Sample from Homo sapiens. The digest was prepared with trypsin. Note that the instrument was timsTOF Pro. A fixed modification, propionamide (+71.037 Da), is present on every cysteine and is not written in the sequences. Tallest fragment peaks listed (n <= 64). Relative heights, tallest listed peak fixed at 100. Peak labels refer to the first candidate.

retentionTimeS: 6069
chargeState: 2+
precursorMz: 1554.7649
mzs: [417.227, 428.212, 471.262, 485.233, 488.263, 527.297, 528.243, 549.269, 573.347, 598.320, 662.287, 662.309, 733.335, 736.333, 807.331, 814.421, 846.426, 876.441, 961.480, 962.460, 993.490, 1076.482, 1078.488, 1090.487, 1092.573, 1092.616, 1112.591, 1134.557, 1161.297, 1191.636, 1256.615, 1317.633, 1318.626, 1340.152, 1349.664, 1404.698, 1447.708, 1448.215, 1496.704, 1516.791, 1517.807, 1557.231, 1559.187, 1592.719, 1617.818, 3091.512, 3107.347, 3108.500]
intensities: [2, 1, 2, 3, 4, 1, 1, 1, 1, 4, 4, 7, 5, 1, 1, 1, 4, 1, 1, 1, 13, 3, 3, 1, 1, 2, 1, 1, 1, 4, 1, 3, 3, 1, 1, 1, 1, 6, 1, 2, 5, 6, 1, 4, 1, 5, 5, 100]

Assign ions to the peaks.
mz,ion
417.227,y3
488.263,y4
662.309,y5
733.335,y6
846.426,y7
993.490,y8
1092.573,y9
1191.636,y10
1516.791,y13
1617.818,y14
1447.708,y25 2+
485.233,b5
598.320,b6
961.480,b9
1076.482,b10
1317.633,b12
1592.719,b14
814.421,b8-H2O
3108.500,precursor
1318.626,b12 iso1

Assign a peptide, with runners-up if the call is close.
DVAQALSFEDQICTPDLVVFLACANQR
How sure: confident

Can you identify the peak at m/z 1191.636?
m/z 1191.636 is y10: the last 10 residues (VVFLACANQR), charge 1+.